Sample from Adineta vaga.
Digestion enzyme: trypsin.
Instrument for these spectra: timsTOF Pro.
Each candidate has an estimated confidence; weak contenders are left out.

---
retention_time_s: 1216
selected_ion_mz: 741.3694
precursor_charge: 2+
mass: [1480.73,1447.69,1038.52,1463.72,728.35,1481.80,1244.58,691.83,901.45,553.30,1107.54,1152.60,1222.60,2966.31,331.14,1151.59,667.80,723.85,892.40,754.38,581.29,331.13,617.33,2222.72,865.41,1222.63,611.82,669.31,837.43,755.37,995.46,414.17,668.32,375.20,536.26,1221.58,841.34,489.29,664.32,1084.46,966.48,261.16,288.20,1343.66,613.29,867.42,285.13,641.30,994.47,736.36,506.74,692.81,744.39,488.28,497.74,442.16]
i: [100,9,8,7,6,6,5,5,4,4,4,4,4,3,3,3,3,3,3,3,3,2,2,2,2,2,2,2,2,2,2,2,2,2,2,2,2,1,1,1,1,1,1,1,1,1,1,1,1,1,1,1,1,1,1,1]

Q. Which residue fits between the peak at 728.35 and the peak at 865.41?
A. Gap 137.06: histidine (H), residue mass 137.06.

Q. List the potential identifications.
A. VC(cam)AIHFHEINNK (firm, 99%)

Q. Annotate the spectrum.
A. 261.16 (y2 +NK), 375.20 (y3 +N), 488.28 (y4 +I), 617.33 (y5 +E), 754.38 (y6 +H), 901.45 (y7 +F), 1038.52 (y8 +H), 1151.59 (y9 +I), 1222.63 (y10 +A), 611.82 (y10^2+), 691.83 (y11^2+ +C(cam)), 331.14 (b3 +VC(cam)A), 581.29 (b5 +IH), 728.35 (b6 +F), 865.41 (b7 +H), 994.47 (b8 +E), 497.74 (b8^2+), 1107.54 (b9 +I), 1221.58 (b10 +N), 668.32 (b11^2+ +N), 736.36 (y6-H2O), 414.17 (internal-FHE), 1152.60 (y9 iso1)

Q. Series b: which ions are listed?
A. b3, b5, b6, b7, b8, b9, b10 and b11.

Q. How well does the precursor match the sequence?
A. The theoretical m/z is 741.3695, which gives an error of -0.2 ppm.

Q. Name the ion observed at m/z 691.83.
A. At m/z 691.83 the ion is y11^2+, which denotes the last 11 residues (CAIHFHEINNK), charge 2+.